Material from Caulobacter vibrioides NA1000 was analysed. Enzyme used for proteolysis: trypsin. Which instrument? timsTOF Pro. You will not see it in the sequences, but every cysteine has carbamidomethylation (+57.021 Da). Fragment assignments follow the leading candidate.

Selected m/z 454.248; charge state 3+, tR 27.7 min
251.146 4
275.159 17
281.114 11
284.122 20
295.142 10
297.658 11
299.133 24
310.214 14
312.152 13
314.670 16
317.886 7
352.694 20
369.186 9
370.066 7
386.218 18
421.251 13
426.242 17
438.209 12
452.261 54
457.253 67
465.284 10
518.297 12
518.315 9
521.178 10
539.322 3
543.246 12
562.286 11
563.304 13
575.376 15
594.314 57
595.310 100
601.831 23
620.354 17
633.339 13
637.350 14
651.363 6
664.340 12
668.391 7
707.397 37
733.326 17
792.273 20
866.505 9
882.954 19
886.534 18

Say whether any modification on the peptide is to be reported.
The answer is no.

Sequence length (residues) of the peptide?
A total of 13 residues.

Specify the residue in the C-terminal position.
Arginine, written R.

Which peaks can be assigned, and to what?
386.218: y3 +PNR
457.253: y4 +A
594.314: y5 +H
297.658: y5 2+
707.397: y6 +I
452.261: y8 2+ +PV
601.831: y11 2+ +ALD
637.350: y12 2+ +A
369.186: y3-NH3
310.214: int(PVI)

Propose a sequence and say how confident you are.
- SAALDPVIHAPNR (0.99)

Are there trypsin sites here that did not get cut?
No missed sites.

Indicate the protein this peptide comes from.
MarR-family transcriptional regulator (CCNA_03498, A0A0H3CBR3), residues 2 to 14.

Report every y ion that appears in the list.
y3, y4, y5, y6, y8, y11 and y12.